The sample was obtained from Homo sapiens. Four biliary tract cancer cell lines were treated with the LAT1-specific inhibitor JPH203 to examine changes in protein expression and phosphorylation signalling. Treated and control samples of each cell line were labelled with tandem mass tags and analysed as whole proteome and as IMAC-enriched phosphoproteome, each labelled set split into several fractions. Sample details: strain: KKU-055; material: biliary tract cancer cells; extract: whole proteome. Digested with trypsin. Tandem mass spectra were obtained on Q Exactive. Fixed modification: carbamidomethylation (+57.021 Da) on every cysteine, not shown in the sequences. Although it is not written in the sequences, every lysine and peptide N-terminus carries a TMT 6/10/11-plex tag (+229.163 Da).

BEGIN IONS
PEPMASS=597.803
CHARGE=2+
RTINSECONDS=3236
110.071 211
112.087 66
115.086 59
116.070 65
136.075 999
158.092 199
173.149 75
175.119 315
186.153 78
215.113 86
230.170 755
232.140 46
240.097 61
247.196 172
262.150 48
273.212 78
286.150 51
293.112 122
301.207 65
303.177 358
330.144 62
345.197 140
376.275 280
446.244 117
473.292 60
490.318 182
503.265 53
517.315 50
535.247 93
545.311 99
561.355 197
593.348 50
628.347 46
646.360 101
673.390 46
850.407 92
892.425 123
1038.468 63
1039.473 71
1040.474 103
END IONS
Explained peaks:
112.087  immonium R-NH3
158.092  y1-NH3+
175.119  y1+
215.113  y2-NH3+
230.170  intact tag
232.140  y2+
286.150  y3-NH3+
303.177  y3+
345.197  b1+
446.244  b2+
517.315  a3+
545.311  b3+
628.347  b4-H2O+
646.360  b4+
850.407  y8+
892.425  b6+
Sequence: DTVTMDAGR (prob. 99%)
Chemical formula: C45[13C]4H84N13[15N]O18S; Calculated monoisotopic mass: 1193.5913 Da; Intensity explained: 45%; Cleavages seen: 7 of 8; Protein match: Disks large homolog 5 (DLG5, Q8TDM6); Protein's organism: Homo sapiens